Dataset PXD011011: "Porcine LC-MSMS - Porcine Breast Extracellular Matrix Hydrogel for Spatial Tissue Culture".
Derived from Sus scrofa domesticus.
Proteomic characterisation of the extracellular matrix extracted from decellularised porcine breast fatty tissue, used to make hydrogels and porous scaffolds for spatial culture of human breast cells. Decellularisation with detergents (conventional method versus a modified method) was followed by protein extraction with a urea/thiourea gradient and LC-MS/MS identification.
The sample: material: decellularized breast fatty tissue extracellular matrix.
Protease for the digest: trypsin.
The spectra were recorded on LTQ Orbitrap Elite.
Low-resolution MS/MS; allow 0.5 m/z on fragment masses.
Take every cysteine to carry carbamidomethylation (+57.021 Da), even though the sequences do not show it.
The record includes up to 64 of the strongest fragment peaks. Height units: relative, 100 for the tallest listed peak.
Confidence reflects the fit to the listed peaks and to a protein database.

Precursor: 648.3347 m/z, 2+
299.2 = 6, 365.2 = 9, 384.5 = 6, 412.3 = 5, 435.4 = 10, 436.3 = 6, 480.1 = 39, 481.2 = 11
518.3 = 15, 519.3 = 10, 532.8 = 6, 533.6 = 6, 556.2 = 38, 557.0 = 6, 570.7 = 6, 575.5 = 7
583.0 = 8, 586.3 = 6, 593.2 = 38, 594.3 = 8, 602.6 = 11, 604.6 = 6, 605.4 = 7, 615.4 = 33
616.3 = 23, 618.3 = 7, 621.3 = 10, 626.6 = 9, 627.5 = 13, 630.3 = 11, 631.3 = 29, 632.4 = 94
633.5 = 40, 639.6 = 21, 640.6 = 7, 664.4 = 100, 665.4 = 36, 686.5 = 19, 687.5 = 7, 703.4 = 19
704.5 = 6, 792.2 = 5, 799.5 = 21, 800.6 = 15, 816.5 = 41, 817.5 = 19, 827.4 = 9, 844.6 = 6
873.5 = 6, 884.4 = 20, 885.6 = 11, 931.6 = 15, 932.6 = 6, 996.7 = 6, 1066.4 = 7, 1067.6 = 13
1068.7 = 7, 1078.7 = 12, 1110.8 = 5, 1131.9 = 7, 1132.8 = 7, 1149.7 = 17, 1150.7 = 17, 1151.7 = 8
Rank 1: ALNLGYALDFAQ
How sure: high
Monoisotopic mass: 1294.6558 Da
Share of listed intensity explained: 59%
Bond coverage: 9 of 11
Stretches of unproven order: A1-N3
Interpreted peaks:
299.2 = 6 = b3, 365.2 = 9 = y3, 384.5 = 6 = unassigned, 412.3 = 5 = b4, 435.4 = 10 = unassigned, 436.3 = 6 = unassigned, 480.1 = 39 = y4, 481.2 = 11 = y4 iso1
518.3 = 15 = unassigned, 519.3 = 10 = unassigned, 532.8 = 6 = unassigned, 533.6 = 6 = unassigned, 556.2 = 38 = unassigned, 557.0 = 6 = unassigned, 570.7 = 6 = unassigned, 575.5 = 7 = unassigned
583.0 = 8 = unassigned, 586.3 = 6 = unassigned, 593.2 = 38 = y5, 594.3 = 8 = y5 iso1, 602.6 = 11 = unassigned, 604.6 = 6 = unassigned, 605.4 = 7 = unassigned, 615.4 = 33 = unassigned
616.3 = 23 = unassigned, 618.3 = 7 = unassigned, 621.3 = 10 = unassigned, 626.6 = 9 = unassigned, 627.5 = 13 = unassigned, 630.3 = 11 = unassigned, 631.3 = 29 = unassigned, 632.4 = 94 = b6
633.5 = 40 = b6 iso1, 639.6 = 21 = prec-H2O++, 640.6 = 7 = unassigned, 664.4 = 100 = y6, 665.4 = 36 = y6 iso1, 686.5 = 19 = unassigned, 687.5 = 7 = unassigned, 703.4 = 19 = b7
704.5 = 6 = b7 iso1, 792.2 = 5 = unassigned, 799.5 = 21 = b8-NH3, 800.6 = 15 = unassigned, 816.5 = 41 = b8, 817.5 = 19 = b8 iso1, 827.4 = 9 = y7, 844.6 = 6 = unassigned
873.5 = 6 = unassigned, 884.4 = 20 = y8, 885.6 = 11 = y8 iso1, 931.6 = 15 = b9, 932.6 = 6 = b9 iso1, 996.7 = 6 = unassigned, 1066.4 = 7 = unassigned, 1067.6 = 13 = unassigned
1068.7 = 7 = unassigned, 1078.7 = 12 = b10, 1110.8 = 5 = unassigned, 1131.9 = 7 = unassigned, 1132.8 = 7 = unassigned, 1149.7 = 17 = b11, 1150.7 = 17 = unassigned, 1151.7 = 8 = unassigned